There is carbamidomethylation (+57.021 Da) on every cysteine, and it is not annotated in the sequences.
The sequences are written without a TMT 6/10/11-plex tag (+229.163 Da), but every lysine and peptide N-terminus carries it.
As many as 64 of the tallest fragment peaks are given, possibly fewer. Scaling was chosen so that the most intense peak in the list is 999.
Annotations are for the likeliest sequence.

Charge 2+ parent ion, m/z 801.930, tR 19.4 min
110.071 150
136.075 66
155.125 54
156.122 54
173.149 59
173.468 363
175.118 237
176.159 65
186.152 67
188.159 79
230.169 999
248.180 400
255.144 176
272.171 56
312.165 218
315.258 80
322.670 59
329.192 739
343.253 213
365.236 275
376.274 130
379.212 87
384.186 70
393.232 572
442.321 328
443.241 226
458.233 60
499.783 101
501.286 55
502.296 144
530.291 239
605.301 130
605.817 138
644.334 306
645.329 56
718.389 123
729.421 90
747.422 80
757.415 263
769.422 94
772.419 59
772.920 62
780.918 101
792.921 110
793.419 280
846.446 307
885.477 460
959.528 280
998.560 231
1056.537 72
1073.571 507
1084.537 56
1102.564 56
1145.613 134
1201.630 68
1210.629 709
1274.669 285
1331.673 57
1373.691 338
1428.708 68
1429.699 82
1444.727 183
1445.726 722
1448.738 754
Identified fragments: 175.118: y1 +R, 272.171: y2 +P, 329.192: y3 +G, 458.233: y4 +E, 605.301: y5 +F, 718.389: y6 +I, 846.446: y7 +Q, 959.528: y8 +I, 1073.571: y9 +N, 1210.629: y10 +H, 605.817: y10^2+, 393.232: b1 +Y, 530.291: b2 +H, 644.334: b3 +N, 757.415: b4 +I, 885.477: b5 +Q, 443.241: b5^2+, 998.560: b6 +I, 499.783: b6^2+, 1274.669: b8 +FE, 255.144: y2-17, 312.165: y3-17, 1056.537: y9-17, 365.236: a1, 502.296: a2, 729.421: a4, 792.921: precursor-18^2+, 793.419: precursor-17^2+, 110.071: immonium H, 136.075: immonium Y, 230.169: intact tag
Leading candidate: YHNIQIFEGPR
Est. probability: 0.99
Theoretical neutral mass: 1601.8517 Da
Bond coverage: 10 of 10
Protein's organism: Chaetomium thermophilum
Precursor neutral mass: 1601.845 Da
Residues whose order the peaks leave open: none

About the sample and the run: The sample analysed here came from Thermochaetoides thermophila. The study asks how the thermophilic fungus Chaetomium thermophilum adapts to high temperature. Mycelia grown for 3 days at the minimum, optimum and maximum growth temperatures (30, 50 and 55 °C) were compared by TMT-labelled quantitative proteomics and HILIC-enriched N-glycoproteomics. Experimental condition: strain: CGMCC 3.17990; material: mycelium; medium: CCM medium; time: 3 days growth; temperature: 30, 50 and 55 °C mixed in one TMT set; fraction: 14. enzyme=trypsin. Instrument: Q Exactive Plus; fragmentation: HCD.